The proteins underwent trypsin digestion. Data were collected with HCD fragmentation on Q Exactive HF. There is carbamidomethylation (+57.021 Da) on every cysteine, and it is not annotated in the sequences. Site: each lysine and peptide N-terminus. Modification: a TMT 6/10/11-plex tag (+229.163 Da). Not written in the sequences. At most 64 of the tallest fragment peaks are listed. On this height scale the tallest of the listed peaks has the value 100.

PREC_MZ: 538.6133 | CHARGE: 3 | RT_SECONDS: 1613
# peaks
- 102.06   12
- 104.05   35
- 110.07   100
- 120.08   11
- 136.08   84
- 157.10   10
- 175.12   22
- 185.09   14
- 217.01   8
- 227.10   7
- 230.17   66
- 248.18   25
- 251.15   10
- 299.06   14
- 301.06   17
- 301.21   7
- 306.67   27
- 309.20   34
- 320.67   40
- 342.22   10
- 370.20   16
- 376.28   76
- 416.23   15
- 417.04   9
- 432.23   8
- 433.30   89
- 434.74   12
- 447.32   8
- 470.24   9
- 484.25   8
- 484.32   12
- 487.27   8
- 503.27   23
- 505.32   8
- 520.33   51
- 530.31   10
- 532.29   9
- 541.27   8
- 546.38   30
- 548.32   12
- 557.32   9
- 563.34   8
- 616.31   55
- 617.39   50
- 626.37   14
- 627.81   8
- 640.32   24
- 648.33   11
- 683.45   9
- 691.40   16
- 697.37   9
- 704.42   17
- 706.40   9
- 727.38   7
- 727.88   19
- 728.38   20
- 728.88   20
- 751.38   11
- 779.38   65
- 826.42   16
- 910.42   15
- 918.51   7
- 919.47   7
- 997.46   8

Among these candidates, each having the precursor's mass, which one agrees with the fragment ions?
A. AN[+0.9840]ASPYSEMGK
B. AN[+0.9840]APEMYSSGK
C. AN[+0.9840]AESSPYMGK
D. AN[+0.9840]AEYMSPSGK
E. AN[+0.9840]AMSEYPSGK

Answer D: AN[+0.9840]AEYMSPSGK.

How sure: 99%
Ions assigned:
* 102.06 = Imm-E
* 104.05 = Imm-M
* 136.08 = Imm-Y
* 157.10 = int. SP-CO
* 185.09 = int. SP
* 230.17 = tag ion
* 301.21 = b1
* 309.20 = y4++
* 376.28 = y1
* 416.23 = b2
* 433.30 = y2
* 470.24 = b3-NH3
* 487.27 = b3
* 520.33 = y3
* 616.31 = b4
* 704.42 = y5
* 751.38 = a5
* 779.38 = b5
* 910.42 = b6
* 997.46 = b7